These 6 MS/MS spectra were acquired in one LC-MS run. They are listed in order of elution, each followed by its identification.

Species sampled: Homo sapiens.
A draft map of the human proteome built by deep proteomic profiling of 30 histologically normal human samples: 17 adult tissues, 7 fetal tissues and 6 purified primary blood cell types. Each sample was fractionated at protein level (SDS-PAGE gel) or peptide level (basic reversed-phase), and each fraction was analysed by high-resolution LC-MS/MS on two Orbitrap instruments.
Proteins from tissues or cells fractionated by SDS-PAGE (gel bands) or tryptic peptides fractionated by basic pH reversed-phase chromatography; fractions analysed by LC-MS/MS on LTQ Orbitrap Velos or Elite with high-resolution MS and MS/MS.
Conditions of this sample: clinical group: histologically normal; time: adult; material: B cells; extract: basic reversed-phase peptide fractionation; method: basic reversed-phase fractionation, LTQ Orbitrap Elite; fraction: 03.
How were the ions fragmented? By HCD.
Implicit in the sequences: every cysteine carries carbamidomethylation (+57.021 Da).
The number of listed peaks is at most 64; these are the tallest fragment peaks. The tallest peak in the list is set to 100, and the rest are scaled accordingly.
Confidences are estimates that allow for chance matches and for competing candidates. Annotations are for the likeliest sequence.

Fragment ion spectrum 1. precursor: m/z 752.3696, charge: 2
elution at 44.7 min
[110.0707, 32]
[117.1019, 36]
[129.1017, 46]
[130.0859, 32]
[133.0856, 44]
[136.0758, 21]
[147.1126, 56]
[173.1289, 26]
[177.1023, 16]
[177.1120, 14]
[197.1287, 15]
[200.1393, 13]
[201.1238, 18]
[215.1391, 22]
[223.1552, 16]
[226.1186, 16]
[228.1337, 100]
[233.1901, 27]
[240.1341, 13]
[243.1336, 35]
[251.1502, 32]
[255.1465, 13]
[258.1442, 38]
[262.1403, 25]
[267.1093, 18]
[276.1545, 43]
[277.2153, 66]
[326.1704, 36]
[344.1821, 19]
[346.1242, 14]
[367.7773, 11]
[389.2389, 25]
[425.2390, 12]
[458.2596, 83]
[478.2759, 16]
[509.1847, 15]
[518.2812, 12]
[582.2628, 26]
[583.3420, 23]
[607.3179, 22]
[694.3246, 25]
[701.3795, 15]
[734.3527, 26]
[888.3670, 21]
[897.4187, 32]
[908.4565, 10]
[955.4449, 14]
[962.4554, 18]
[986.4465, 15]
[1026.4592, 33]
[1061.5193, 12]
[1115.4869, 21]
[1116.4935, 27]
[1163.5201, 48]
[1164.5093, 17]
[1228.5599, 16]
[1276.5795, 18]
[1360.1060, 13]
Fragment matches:
mz,ion
110.0707,imm H
129.1017,y1-H2O
130.0859,y1-NH3
136.0758,imm Y
147.1126,y1
200.1393,a2
215.1391,internal-EL-CO
223.1552,internal-LH-CO
228.1337,b2
243.1336,internal-EL
251.1502,internal-LH
258.1442,y2-H2O
267.1093,internal-HE
276.1545,y2
346.1242,internal-SEE
389.2389,y3
478.2759,b4
509.1847,internal-EYSE
518.2812,y4
582.2628,y9²⁺
607.3179,b5
694.3246,y11-NH3²⁺
734.3527,y6
897.4187,y7
986.4465,b8
1026.4592,y8
1115.4869,b9
1116.4935,b9+i
1163.5201,y9
Best match: VQLHEYSEELEK
Match probability: 99%
Monoisotopic mass: 1502.7253 Da | Taxon: Homo sapiens

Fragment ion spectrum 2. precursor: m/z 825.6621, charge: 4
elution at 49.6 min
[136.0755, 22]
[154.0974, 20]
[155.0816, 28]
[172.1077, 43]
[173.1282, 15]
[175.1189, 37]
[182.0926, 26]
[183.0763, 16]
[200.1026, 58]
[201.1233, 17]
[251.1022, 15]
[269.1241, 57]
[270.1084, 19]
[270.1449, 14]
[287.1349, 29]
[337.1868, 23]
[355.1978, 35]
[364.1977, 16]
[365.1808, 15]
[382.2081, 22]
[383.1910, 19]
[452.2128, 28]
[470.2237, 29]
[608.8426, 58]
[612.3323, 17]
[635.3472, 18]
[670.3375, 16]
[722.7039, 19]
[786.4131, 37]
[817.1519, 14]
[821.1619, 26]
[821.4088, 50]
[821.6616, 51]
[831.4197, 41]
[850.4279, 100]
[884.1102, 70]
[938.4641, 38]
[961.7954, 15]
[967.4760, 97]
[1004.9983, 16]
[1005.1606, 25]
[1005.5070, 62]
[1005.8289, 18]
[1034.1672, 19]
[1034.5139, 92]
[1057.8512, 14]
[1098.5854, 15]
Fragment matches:
mz,ion
136.0755,imm Y
155.0816,internal-GP
172.1077,a2
173.1282,internal-SI-CO
175.1189,y1
182.0926,b2-H2O
183.0763,b2-NH3
200.1026,b2
201.1233,internal-SI
251.1022,internal-SY
269.1241,b3-H2O
270.1084,b3-NH3
287.1349,b3
382.2081,b4-H2O
383.1910,b4-NH3
470.2237,b5-NH3
608.8426,y10²⁺
635.3472,y5
670.3375,y17³⁺
786.4131,y13²⁺
821.1619,precursor-H2O⁴⁺
821.4088,precursor-NH3⁴⁺
821.6616,precursor-NH3⁴⁺+i
831.4197,y21³⁺
850.4279,y22³⁺
884.1102,y23³⁺
938.4641,y24³⁺
967.4760,y25³⁺
1004.9983,y17²⁺
1005.1606,y26³⁺
1034.1672,y27³⁺
1057.8512,y28³⁺
Best match: QASISYTGPTERPPNEPEETPVQRPSLYR
Match probability: 90%
Monoisotopic mass: 3298.6218 Da | Taxon: Homo sapiens

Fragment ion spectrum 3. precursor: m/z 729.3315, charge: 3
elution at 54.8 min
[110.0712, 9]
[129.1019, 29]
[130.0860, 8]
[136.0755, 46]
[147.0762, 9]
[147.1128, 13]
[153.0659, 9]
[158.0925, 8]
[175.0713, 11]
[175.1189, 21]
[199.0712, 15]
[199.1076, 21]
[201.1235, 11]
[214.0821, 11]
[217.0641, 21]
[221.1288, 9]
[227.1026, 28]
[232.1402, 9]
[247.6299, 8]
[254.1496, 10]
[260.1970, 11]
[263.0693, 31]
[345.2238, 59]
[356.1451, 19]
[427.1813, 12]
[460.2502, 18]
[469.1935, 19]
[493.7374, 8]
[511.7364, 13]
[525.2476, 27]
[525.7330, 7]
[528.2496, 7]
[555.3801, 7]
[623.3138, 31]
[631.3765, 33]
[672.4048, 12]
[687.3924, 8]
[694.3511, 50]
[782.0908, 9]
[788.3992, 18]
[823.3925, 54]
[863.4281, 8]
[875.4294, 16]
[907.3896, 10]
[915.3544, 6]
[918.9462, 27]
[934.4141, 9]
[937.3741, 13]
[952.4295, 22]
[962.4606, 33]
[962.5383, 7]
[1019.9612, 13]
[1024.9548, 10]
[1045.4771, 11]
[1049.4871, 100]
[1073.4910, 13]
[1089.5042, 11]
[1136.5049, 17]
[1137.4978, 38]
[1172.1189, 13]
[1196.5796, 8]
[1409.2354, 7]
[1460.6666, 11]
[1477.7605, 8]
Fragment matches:
mz,ion
136.0755,imm Y
158.0925,y1-NH3
175.1189,y1
199.0712,b2-CH4SO
199.1076,internal-PE-CO
201.1235,internal-LS
227.1026,internal-PE
232.1402,y2
263.0693,b2
345.2238,y3
356.1451,internal-PEE
427.1813,internal-PEEA
460.2502,y4
469.1935,b8²⁺
525.2476,y9²⁺
525.7330,b9²⁺
623.3138,y5
694.3511,y6
823.3925,y7
918.9462,y16²⁺
937.3741,b8
952.4295,y8
962.4606,y17²⁺
1049.4871,y9
1137.4978,b10
Best match: M(ox)DSGYRPNLSPEEAYDLGR
Match probability: 99%
Monoisotopic mass: 2184.9746 Da | Taxon: Homo sapiens

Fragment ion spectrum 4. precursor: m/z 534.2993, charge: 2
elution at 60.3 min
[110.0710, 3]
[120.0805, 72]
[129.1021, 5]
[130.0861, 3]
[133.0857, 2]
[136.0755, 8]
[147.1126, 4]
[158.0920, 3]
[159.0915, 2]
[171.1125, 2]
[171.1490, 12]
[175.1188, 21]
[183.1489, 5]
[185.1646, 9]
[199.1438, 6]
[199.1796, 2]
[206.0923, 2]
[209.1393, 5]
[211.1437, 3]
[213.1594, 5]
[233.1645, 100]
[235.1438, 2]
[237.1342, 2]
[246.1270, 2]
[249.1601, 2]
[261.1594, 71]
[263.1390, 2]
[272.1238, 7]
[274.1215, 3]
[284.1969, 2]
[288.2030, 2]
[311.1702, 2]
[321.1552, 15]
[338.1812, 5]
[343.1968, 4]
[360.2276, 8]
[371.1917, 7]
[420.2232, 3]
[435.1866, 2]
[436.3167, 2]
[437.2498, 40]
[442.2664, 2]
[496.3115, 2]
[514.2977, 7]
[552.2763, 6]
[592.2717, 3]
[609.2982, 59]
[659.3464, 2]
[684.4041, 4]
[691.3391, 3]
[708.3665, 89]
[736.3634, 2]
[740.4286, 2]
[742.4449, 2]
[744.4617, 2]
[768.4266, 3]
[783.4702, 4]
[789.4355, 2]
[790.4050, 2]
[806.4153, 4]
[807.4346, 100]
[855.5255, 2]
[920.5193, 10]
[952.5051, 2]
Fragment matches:
mz,ion
120.0805,imm F
136.0755,imm Y
158.0920,y1-NH3
171.1490,internal-VV-CO
175.1188,y1
185.1646,internal-LV-CO
199.1438,internal-VV
213.1594,internal-LV
233.1645,a2
235.1438,internal-VY-CO
261.1594,b2
263.1390,internal-VY
272.1238,internal-VGD
321.1552,y2-NH3
338.1812,y2
360.2276,b3
371.1917,internal-VVGD
420.2232,y3-NH3
435.1866,internal-GDVY
437.2498,y3
552.2763,y4
592.2717,y5-NH3
609.2982,y5
691.3391,y6-NH3
708.3665,y6
790.4050,y7-NH3
807.4346,y7
920.5193,y8
Best match: FLVVGDVYR
Match probability: 99%
Monoisotopic mass: 1066.5811 Da | Taxon: Homo sapiens

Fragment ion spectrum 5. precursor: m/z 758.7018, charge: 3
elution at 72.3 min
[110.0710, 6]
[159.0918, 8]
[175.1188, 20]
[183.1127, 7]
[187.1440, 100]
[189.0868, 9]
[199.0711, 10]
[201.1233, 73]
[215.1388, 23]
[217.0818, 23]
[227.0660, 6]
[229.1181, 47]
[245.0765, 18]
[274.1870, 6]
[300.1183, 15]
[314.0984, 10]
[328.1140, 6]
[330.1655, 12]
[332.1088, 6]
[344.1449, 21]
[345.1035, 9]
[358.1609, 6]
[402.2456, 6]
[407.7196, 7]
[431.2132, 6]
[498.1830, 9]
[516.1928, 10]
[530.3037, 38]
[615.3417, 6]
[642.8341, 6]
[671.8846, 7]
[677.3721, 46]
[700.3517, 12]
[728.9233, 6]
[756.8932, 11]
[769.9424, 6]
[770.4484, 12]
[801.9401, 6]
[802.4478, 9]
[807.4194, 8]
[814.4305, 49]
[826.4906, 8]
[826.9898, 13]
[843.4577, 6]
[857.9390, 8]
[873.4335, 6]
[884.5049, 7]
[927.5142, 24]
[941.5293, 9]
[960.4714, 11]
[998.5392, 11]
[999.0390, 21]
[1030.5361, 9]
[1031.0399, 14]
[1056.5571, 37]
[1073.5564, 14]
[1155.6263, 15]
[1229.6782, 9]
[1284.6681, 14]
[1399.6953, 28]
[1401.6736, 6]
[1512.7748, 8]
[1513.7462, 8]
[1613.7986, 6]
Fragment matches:
mz,ion
110.0710,imm H
175.1188,y1
187.1440,internal-TL-CO
189.0868,internal-DT-CO
199.0711,internal-DT-H2O
201.1233,a2
215.1388,internal-TL
217.0818,internal-DT
227.0660,internal-ED-H2O
229.1181,b2
245.0765,internal-ED
274.1870,y2
314.0984,internal-DTD-H2O
330.1655,internal-TLD
332.1088,internal-DTD
344.1449,b3
358.1609,internal-LDE
402.2456,y3
407.7196,y7²⁺
431.2132,internal-DTTL
530.3037,y5
642.8341,y11²⁺
677.3721,y6
700.3517,y12²⁺
756.8932,y13²⁺
807.4194,y14²⁺
814.4305,y7
857.9390,y15²⁺
927.5142,y8
1056.5571,y9
1155.6263,y10
1284.6681,y11
1399.6953,y12
1512.7748,y13
Best match: VEDTDTTLDEVELHFGAQVR
Match probability: 99%
Monoisotopic mass: 2273.0812 Da | Taxon: Homo sapiens

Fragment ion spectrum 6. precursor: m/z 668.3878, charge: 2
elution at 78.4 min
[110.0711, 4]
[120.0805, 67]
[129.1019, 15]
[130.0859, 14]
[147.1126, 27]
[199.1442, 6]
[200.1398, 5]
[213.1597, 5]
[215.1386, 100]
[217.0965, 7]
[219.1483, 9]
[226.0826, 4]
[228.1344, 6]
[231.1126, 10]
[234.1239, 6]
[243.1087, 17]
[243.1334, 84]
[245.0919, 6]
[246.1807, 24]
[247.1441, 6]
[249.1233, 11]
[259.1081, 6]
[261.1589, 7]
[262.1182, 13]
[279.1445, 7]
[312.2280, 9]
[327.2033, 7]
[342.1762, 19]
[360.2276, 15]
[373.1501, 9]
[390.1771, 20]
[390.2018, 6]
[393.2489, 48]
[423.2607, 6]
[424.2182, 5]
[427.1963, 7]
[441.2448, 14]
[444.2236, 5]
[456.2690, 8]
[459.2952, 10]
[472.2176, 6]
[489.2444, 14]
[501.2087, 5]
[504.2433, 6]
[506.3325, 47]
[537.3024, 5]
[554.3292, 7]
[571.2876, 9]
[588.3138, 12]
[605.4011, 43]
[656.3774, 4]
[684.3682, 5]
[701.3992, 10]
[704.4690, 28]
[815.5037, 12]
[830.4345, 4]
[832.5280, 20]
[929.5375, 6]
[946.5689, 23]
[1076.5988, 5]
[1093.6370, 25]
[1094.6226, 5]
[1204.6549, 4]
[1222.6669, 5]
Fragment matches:
mz,ion
120.0805,imm F
129.1019,y1-H2O
130.0859,y1-NH3
147.1126,y1
199.1442,internal-VV
200.1398,internal-QV-CO
213.1597,internal-VI
215.1386,a2
219.1483,internal-FV-CO
228.1344,internal-QV
234.1239,internal-FN-CO
243.1087,internal-NQ
243.1334,b2
246.1807,y2
247.1441,internal-FV
261.1589,internal-IF
262.1182,internal-FN
312.2280,internal-VVI
327.2033,internal-QVV
342.1762,internal-NQV
360.2276,internal-VIF
390.1771,internal-FNQ
390.2018,b3
393.2489,y3
441.2448,internal-NQVV
459.2952,internal-VVIF
489.2444,internal-FNQV
504.2433,b4
506.3325,y4
605.4011,y5
704.4690,y6
815.5037,y7-NH3
830.4345,b7
832.5280,y7
929.5375,y8-NH3
946.5689,y8
1093.6370,y9
Best match: LEFNQVVIFVK
Match probability: 99%
Monoisotopic mass: 1334.7598 Da | Taxon: Homo sapiens